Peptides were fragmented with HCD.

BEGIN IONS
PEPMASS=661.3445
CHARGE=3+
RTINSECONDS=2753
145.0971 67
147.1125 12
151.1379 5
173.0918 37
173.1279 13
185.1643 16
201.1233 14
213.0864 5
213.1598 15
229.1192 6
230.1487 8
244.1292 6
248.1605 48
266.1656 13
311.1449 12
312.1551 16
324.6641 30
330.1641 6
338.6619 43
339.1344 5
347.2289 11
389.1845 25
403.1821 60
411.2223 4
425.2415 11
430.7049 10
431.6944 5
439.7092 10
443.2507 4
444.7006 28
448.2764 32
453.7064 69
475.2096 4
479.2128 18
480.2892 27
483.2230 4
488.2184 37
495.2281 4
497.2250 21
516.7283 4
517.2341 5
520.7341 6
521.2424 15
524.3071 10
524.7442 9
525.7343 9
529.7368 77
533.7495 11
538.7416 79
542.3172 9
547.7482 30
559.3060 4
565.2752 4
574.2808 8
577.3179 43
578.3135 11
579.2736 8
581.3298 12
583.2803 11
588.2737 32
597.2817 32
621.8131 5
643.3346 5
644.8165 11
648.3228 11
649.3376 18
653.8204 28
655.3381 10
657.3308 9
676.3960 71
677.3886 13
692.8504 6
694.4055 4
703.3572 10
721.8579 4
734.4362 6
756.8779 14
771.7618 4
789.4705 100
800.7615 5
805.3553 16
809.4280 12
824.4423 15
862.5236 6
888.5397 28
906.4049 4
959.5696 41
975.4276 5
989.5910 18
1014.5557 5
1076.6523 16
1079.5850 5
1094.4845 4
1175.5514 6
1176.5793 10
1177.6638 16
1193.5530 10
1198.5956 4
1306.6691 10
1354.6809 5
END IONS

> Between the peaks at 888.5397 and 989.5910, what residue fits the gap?
gap=101.0513; residue=threonine (T); residue mass=101.0477

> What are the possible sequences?
SGGHSLHETSTVLVETVTK (prob. 99%)

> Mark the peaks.
y1+ (147.1125), int(SL-CO) (173.1279), int(VL-CO) (185.1643), int(SL) (201.1233), int(VL) (213.1598), int(VE) (229.1192), y2-H2O+ (230.1487), y2+ (248.1605), int(VET-H2O) (312.1551), int(VET) (330.1641), b7++ (338.6619), y3+ (347.2289), b8++ (403.1821), int(LVET) (443.2507), b9-H2O++ (444.7006), y4+ (448.2764), b9++ (453.7064), b10-H2O++ (488.2184), b10++ (497.2250), b6-H2O+ (521.2424), b11-H2O++ (538.7416), b11++ (547.7482), y5-H2O+ (559.3060), y5+ (577.3179), b12-H2O++ (588.2737), b12++ (597.2817), b13-H2O++ (644.8165), b13++ (653.8204), parent-H2O+++ (655.3381), b14++ (703.3572), y7+ (789.4705), b8+ (805.3553), y8+ (888.5397), b9+ (906.4049), b10-H2O+ (975.4276), y9+ (989.5910), b11+ (1094.4845), b12-H2O+ (1175.5514), y11+ (1177.6638), b12+ (1193.5530)